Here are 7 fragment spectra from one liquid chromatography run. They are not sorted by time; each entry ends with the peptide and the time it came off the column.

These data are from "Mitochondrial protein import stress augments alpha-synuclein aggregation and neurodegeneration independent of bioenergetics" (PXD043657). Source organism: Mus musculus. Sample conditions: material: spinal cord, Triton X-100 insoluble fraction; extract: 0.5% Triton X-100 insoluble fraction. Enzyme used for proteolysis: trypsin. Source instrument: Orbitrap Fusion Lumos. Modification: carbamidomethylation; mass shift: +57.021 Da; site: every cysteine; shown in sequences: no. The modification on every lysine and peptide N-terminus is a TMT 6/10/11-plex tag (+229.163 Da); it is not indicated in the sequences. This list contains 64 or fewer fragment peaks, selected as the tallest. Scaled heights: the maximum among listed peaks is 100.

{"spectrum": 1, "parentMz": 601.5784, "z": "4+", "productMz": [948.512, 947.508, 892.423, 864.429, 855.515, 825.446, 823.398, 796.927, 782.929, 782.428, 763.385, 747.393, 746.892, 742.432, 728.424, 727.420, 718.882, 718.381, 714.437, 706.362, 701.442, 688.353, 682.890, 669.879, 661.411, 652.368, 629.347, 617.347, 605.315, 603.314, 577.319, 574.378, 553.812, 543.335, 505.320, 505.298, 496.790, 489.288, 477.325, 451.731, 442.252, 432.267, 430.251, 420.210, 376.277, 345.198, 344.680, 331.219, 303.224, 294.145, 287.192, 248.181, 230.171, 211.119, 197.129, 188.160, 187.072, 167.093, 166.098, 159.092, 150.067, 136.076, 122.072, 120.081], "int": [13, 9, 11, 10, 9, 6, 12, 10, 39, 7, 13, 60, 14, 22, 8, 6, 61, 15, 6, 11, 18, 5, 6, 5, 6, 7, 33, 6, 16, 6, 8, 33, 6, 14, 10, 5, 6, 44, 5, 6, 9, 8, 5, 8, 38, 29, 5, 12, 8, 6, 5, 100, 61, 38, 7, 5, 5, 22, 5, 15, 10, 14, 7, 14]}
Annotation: 230.171 intact tag, 718.882 b(11)^2+, 376.277 y(1), 629.347 b(4), 345.198 b(1), 742.432 b(5), 706.362 y(10)^2+, 505.320 y(2), 855.515 b(6), 714.437 a(5), 553.812 b(8)^2+, 496.790 b(7)^2+
Best hit: DLGNIIHNLCGHDLPEK (almost certain)
Recorded at 101.7 min

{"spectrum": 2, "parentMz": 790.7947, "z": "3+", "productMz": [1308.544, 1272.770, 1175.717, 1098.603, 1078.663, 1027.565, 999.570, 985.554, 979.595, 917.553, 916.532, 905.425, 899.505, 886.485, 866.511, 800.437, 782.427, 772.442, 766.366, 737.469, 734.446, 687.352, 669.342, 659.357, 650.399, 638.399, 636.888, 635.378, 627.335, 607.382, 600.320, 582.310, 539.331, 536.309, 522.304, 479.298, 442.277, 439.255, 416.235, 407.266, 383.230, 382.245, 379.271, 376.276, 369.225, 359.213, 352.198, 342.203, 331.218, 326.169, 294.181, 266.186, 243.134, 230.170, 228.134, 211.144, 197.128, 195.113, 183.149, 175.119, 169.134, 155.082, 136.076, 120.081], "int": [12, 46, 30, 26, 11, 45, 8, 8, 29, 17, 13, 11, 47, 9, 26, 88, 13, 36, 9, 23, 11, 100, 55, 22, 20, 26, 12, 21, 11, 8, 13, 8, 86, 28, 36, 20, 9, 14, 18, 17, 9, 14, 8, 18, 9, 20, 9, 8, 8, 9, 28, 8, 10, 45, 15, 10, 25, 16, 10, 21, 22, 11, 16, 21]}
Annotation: 687.352 b(5), 800.437 b(6), 539.331 y(5), 669.342 b(5)-H2O, 899.505 b(7), 1272.770 y(12), 230.170 intact tag, 1027.565 b(8), 522.304 y(5)-NH3, 772.442 a(6), 1175.717 y(11), 979.595 y(9), 536.309 PPVLE internal, 294.181 PPV internal, 866.511 y(8), 638.399 y(6), 1098.603 b(9), 197.128 PV internal, 737.469 y(7), 169.134 PV-CO internal, 659.357 a(5), 635.378 PPVLEV internal, 175.119 y(1), 359.213 b(1), 416.235 b(2), 407.266 PPVL internal, 195.113 PP internal, 228.134 VQ internal, 439.255 PVLE internal, 600.320 b(4), 782.427 b(6)-H2O, 636.888 y(12)^2+, 155.082 GP internal, 1078.663 y(10), 211.144 PL internal, 243.134 LE internal, 183.149 PL-CO internal, 442.277 y(4), 342.203 VLE internal, 999.570 a(8), 582.310 b(4)-H2O, 331.218 a(1)
Best hit: EGPSSIVQAPPVLEVVPPLGR (almost certain)
Likely also present: YFSYDCGADFPGIPLAPPR [z=3] - 369.225 y(3), 627.335 b(3), 650.399 y(6), 905.425 b(5), 917.553 y(9), 1308.544 b(9)
Recorded at 118.9 min

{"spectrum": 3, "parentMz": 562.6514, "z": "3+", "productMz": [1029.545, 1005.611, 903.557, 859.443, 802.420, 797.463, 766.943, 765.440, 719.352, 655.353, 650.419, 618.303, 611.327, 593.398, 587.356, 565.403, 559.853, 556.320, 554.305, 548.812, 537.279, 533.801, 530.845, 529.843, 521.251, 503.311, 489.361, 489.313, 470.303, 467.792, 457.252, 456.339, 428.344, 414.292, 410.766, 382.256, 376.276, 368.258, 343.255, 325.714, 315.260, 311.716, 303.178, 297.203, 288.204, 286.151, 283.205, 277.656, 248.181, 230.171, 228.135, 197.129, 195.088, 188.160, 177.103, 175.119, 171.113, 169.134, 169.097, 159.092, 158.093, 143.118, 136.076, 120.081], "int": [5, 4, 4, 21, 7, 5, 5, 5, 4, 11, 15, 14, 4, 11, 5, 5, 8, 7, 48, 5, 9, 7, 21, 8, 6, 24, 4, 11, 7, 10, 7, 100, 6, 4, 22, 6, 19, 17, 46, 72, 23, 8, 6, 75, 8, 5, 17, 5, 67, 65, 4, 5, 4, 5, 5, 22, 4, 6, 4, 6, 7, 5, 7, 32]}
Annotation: 456.339 b(2), 297.203 b(3)^2+, 325.714 b(4)^2+, 230.171 intact tag, 554.305 y(5)-CH4SO, 343.255 b(1), 120.081 immonium F, 315.260 a(1), 410.766 b(6)^2+, 175.119 y(1), 859.443 y(8)-CH4SO, 650.419 b(4), 618.303 y(5), 655.353 y(6)-CH4SO, 593.398 b(3), 457.252 y(4)-CH4SO, 802.420 y(7)-CH4SO, 158.093 y(1)-NH3, 382.256 b(5)^2+, 521.251 y(4), 428.344 a(2), 303.178 y(2), 1029.545 y(10)-CH4SO, 565.403 a(3), 286.151 y(2)-NH3, 143.118 GL-CO internal, 195.088 HG internal, 169.097 PA internal, 171.113 GL internal, 228.135 GLG internal, 719.352 y(6)
Best hit: ILHGLGFTPAM(+15.99)QR (almost certain)
Recorded at 77.4 min

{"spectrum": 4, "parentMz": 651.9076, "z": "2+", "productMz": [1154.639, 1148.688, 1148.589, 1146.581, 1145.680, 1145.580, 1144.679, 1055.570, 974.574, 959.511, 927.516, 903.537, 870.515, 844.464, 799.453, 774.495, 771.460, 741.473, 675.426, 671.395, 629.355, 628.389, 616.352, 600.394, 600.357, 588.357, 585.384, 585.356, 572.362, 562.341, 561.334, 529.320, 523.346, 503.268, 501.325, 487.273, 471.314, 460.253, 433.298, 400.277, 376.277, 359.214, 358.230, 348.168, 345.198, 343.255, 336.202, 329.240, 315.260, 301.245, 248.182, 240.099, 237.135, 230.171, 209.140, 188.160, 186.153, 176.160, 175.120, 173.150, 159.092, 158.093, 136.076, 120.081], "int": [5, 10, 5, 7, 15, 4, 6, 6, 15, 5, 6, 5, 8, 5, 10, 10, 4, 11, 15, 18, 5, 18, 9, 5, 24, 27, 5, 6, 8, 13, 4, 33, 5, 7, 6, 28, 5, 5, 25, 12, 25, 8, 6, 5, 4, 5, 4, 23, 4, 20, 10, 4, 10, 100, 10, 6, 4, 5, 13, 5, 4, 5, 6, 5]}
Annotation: 230.171 intact tag, 529.320 b(3), 376.277 y(1), 433.298 y(2), 329.240 b(1), 301.245 a(1), 628.389 b(4), 675.426 y(4), 974.574 y(7), 562.341 y(3), 400.277 b(2), 741.473 b(5), 774.495 y(5), 870.515 b(6), 501.325 a(3), 903.537 y(6), 600.394 a(4)
Best hit: VAEVLEGK (almost certain)
Recorded at 86.9 min

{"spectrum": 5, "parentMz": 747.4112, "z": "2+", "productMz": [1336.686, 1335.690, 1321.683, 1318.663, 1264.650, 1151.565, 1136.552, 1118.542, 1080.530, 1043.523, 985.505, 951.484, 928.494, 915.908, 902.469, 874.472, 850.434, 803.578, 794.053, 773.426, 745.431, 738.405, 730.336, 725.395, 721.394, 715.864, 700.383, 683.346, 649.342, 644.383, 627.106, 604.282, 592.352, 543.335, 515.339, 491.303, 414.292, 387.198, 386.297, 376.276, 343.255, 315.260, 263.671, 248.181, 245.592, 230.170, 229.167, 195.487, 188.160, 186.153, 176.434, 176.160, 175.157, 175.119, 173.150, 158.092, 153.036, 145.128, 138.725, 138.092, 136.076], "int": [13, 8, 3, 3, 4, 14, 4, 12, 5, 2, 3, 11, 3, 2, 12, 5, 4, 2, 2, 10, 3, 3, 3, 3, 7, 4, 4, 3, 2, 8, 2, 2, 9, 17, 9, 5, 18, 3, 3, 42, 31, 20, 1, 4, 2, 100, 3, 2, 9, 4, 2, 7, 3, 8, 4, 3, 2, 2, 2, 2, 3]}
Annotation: 230.170 intact tag, 376.276 y(1), 343.255 b(1), 315.260 a(1), 414.292 b(2), 543.335 b(3), 1151.565 y(8), 1118.542 b(8), 902.469 b(6), 951.484 y(6), 773.426 b(5), 592.352 y(3), 515.339 a(3), 644.383 b(4), 721.394 y(4), 491.303 y(2), 1080.530 y(7), 874.472 a(6), 850.434 y(5), 985.505 b(7)-H2O, 738.405 precursor-H2O^2+, 386.297 a(2), 745.431 a(5)
Best hit: LAETEETDK (almost certain)
Recorded at 59.1 min

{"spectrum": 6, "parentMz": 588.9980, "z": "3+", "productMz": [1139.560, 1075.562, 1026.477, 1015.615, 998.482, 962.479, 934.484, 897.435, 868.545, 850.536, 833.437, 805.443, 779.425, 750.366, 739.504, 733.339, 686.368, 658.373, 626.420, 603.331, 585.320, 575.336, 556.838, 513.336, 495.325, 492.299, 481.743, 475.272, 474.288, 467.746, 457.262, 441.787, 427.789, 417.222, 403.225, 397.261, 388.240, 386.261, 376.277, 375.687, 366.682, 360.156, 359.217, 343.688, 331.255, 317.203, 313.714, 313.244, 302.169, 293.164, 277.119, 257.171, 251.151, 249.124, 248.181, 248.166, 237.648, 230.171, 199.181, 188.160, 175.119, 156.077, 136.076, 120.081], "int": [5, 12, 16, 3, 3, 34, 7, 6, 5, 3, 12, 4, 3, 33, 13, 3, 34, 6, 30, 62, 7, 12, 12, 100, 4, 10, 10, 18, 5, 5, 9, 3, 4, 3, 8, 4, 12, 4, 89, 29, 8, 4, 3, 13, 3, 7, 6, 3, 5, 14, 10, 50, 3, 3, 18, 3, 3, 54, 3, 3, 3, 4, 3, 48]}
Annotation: 513.336 y(2), 376.277 y(1), 603.331 b(4), 230.171 intact tag, 257.171 y(2)^2+, 120.081 immonium F, 962.479 b(7)-CH4SO, 686.368 b(5)-CH4SO, 750.366 b(5), 626.420 y(3), 475.272 b(3), 1026.477 b(7), 739.504 y(4), 388.240 b(2), 1075.562 b(8)-CH4SO, 833.437 b(6)-CH4SO, 575.336 a(4), 277.119 FE internal, 457.262 b(3)-H2O, 317.203 b(1), 585.320 b(4)-H2O, 897.435 b(6), 313.714 y(3)^2+, 868.545 y(5), 1139.560 b(8), 495.325 y(2)-H2O, 850.536 y(5)-H2O, 733.339 b(5)-NH3, 998.482 a(7), 249.124 FE-CO internal, 1015.615 y(6), 251.151 IH internal
Best hit: SASQM(+15.99)FELIHK (almost certain)
Recorded at 71.7 min

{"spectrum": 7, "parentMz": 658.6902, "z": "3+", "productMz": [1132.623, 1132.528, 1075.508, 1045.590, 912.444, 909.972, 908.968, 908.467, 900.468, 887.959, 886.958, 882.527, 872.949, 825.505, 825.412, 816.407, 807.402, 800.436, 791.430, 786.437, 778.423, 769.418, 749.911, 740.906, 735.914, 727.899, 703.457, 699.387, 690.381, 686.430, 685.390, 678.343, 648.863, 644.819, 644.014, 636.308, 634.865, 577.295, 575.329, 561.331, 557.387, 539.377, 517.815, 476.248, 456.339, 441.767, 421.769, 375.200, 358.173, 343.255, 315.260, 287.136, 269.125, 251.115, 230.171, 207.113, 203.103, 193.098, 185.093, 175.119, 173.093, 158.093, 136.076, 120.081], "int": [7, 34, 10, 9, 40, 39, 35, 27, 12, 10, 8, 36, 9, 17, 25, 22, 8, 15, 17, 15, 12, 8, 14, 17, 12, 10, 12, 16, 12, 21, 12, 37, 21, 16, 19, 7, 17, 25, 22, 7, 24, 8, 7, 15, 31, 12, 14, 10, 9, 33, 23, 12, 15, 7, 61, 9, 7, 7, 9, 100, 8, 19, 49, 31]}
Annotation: 175.119 y(1), 230.171 intact tag, 136.076 immonium Y, 912.444 y(8), 678.343 y(6), 882.527 b(6)-NH3, 1132.528 y(10), 343.255 b(1), 120.081 immonium F, 456.339 b(2), 825.412 y(7), 577.295 y(5), 557.387 b(3), 315.260 a(1), 575.329 b(8)^2+, 816.407 y(14)^2+, 686.430 b(4), 648.863 b(9)^2+, 158.093 y(1)-NH3, 740.906 b(11)-H2O^2+, 791.430 b(12)-H2O^2+, 825.505 b(5)-NH3, 644.819 y(11)^2+, 699.387 b(10)^2+, 476.248 y(4), 800.436 b(12)^2+, 749.911 b(11)^2+, 421.769 b(5)^2+, 900.468 b(14)^2+, 441.767 b(6)-NH3^2+, 287.136 y(2)-NH3, 690.381 b(10)-H2O^2+, 375.200 y(3), 1075.508 y(9), 1045.590 b(7)-NH3, 185.093 TT-H2O internal, 358.173 y(3)-NH3, 539.377 b(3)-H2O, 173.093 TA internal, 807.402 y(7)-H2O, 1132.623 b(8)-NH3, 203.103 TT internal, 636.308 y(11)-NH3^2+
Best hit: ILTERGYSFTTTAER (almost certain)
Recorded at 81.6 min